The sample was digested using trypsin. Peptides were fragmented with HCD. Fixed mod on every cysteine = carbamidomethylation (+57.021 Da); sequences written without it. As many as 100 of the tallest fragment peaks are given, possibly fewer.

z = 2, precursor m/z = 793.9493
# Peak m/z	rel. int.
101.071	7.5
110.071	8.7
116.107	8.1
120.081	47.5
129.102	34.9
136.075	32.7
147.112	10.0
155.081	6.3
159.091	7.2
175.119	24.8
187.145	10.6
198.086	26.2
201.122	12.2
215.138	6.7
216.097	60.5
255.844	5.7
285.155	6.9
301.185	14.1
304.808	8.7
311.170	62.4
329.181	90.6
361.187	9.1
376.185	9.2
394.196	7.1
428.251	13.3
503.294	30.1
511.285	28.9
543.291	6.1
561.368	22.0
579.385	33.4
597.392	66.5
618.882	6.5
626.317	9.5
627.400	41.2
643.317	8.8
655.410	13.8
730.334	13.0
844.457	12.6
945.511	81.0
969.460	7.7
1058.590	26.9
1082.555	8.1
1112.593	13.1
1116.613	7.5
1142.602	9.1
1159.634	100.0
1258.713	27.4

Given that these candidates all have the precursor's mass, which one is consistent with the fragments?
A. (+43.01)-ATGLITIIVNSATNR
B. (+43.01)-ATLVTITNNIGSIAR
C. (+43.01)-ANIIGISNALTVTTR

(+43.01)-ATLVTITNNIGSIAR, listed as B.

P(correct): 99%
Ion assignments:
- y(1)+, 175.119
- y(5)+, 503.294
- y(8)+, 844.457
- y(9)+, 945.511
- y(10)+, 1058.590
- y(11)+, 1159.634
- y(12)+, 1258.713
- b(2)+, 216.097
- b(3)+, 329.181
- b(4)+, 428.251
- y(11)-NH3+, 1142.602
- b(2)-H2O+, 198.086
- b(3)-H2O+, 311.170
- b(5)-H2O+, 511.285
- a(3)+, 301.185
- internal TL-CO, 187.145
- internal VT, 201.122
- internal TL, 215.138
- internal NIG, 285.155